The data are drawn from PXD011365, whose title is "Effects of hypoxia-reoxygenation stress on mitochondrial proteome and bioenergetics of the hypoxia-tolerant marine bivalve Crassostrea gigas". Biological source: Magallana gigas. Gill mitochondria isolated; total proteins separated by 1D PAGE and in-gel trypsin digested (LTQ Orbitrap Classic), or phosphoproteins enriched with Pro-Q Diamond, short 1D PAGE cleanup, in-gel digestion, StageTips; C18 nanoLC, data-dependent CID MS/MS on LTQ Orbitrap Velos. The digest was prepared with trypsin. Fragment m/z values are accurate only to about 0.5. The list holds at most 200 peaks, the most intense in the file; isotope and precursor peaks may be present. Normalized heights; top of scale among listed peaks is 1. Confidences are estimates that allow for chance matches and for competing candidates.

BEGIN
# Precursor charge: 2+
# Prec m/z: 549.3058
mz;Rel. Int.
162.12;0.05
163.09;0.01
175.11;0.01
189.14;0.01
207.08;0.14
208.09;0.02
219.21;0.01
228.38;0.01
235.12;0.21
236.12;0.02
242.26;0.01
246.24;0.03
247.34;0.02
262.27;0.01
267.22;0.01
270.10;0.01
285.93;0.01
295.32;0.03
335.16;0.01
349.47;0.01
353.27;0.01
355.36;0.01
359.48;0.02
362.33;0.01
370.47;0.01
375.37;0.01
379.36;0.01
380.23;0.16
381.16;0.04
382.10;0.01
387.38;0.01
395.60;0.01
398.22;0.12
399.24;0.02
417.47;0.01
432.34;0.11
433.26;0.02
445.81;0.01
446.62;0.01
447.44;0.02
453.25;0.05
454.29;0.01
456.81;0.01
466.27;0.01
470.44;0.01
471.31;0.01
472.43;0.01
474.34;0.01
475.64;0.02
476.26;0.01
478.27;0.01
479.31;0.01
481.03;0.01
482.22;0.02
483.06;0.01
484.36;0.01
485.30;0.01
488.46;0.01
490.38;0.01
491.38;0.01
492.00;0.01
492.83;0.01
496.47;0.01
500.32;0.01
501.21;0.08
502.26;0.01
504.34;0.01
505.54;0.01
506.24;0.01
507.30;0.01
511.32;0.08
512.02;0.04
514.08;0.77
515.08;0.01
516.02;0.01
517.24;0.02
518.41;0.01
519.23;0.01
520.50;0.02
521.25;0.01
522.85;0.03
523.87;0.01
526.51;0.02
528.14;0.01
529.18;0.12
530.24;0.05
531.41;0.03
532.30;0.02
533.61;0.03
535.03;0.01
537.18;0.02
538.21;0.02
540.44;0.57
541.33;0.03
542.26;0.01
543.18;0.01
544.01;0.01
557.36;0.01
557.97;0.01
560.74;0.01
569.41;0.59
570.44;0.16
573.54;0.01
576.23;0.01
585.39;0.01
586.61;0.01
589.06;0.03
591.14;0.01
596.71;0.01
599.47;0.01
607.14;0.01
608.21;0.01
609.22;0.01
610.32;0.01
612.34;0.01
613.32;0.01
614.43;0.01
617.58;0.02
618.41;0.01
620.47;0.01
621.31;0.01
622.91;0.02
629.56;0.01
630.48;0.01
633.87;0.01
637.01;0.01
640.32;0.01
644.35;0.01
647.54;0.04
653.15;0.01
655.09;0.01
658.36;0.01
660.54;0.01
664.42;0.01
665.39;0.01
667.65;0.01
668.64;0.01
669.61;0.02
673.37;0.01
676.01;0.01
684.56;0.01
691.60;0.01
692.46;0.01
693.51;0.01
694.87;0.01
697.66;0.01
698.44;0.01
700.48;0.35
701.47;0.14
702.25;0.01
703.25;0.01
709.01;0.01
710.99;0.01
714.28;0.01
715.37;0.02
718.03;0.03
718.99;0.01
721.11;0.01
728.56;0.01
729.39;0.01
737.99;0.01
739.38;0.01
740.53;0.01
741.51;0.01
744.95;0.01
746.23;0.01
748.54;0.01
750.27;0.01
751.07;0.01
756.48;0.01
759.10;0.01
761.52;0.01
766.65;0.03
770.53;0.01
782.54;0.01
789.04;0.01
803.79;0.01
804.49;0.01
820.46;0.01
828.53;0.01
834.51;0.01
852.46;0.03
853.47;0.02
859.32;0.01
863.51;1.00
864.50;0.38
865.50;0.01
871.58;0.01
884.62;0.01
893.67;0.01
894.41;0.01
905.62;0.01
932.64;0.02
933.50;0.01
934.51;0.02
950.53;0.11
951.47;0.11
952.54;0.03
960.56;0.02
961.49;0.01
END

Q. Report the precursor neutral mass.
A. It comes to 1096.597 Da, via (m/z − 1.00728) × 2.

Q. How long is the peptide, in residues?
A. Number of residues: 9.

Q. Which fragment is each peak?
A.
207.08 → a2
235.12 → b2
246.24 → y2
380.23 → b3-18
398.22 → b3
399.24 → b3+i
432.34 → y7(2+)
501.21 → a4
511.32 → b4-18
529.18 → b4
530.24 → b4+i
540.44 → parent-18(2+)
569.41 → y5
570.44 → y5+i
700.48 → y6
701.47 → y6+i
852.46 → b7
853.47 → b7+i
863.51 → y7
864.50 → y7+i
950.53 → y8
951.47 → b8
952.54 → b8+i

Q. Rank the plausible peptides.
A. FSYMPIIVK [confident, 99%]

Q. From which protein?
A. Dihydrolipoamide acetyltransferase component of pyruvate dehydrogenase complex (A0A8W8IKB9), residues 312 to 320; number of other genes with the same peptide: 4.

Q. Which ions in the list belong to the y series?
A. y2, y5, y6, y7 and y8.

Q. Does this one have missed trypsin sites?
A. No.